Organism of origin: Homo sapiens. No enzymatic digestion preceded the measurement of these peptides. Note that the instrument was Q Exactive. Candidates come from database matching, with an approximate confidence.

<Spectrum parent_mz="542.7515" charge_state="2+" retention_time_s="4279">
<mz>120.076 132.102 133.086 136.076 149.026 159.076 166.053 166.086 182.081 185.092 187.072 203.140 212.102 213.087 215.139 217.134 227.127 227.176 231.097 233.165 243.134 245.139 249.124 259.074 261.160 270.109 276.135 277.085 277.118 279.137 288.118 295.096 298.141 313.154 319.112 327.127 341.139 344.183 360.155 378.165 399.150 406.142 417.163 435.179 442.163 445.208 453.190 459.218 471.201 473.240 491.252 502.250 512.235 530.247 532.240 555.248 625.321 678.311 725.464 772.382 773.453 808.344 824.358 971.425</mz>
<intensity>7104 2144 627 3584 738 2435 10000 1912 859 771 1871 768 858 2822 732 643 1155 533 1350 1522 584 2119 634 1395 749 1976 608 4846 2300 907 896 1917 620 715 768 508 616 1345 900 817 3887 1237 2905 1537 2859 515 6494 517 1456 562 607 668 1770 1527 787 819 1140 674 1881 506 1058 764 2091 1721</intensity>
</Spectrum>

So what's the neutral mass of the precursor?
The m/z less the proton mass (1.00728), all multiplied by 2, is 1083.488 Da.

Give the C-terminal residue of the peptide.
Residue: methionine (M).

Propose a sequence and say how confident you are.
DATEIIFEM[Oxidation] (secure)

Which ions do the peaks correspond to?
- a2, 159.076
- y1, 166.053
- b2, 187.072
- y2-CH4SO, 231.097
- b3-H2O, 270.109
- y2-H2O, 277.085
- b3, 288.118
- y2, 295.096
- internal-TEI, 344.183
- y3-CH4SO, 378.165
- b4-H2O, 399.150
- b4, 417.163
- y3, 442.163
- y4-CH4SO, 491.252
- a5, 502.250
- b5-H2O, 512.235
- b5, 530.247
- y4, 555.248
- b6-H2O, 625.321
- b7-H2O, 772.382

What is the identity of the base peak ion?
The ion y1 gives the peak at m/z 166.053; it corresponds to the last residue (M), charge 1+.

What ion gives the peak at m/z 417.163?
The ion b4 accounts for m/z 417.163: the first 4 residues (DATE), charge 1+.